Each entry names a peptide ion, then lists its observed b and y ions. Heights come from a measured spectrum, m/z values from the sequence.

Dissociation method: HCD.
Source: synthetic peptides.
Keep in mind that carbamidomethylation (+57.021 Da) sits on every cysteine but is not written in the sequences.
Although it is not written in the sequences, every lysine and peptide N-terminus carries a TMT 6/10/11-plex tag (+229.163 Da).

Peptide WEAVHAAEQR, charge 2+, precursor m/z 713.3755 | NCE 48
175.119   47% y1
303.178   56% y2
416.250   27% b1
426.732   27% b5 2+
432.220   6% y3
441.233   2% y8 2+
462.250   8% b6 2+
503.257   10% y4
545.292   72% b2
574.294   15% y5
616.329   100% b3
711.353   12% y6
715.398   82% b4
810.422   4% y7
852.457   9% b5
881.459   11% y8
923.494   3% b6
1010.501   5% y9

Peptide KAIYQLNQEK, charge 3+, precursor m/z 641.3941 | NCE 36
294.218   6% b1 2+
329.736   19% b2 2+
376.276   50% y1
386.278   41% b3 2+
467.810   35% b4 2+
505.318   33% y2
531.839   100% b5 2+
587.428   6% b1
588.381   22% b6 2+
632.859   17% y8 2+
633.377   46% y3
645.403   20% b7 2+
658.465   9% b2
709.432   9% b8 2+
747.420   43% y4
771.549   11% b3
773.953   7% b9 2+
860.504   22% y5
934.613   15% b4
988.562   9% y6
1062.671   15% b5
1151.626   9% y7
1175.755   4% b6
1289.798   4% b7

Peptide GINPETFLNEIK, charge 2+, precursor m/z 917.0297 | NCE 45
287.192   100% b1
376.276   45% y1
400.276   42% b2
489.360   21% y2
514.319   76% b3
611.371   7% b4
618.402   8% y3
732.445   10% y4
740.414   22% b5
841.462   14% b6
845.529   6% y5
988.530   6% b7
992.598   2% y6
1093.646   1% y7
1101.614   2% b8
1215.657   2% b9
1319.741   2% y9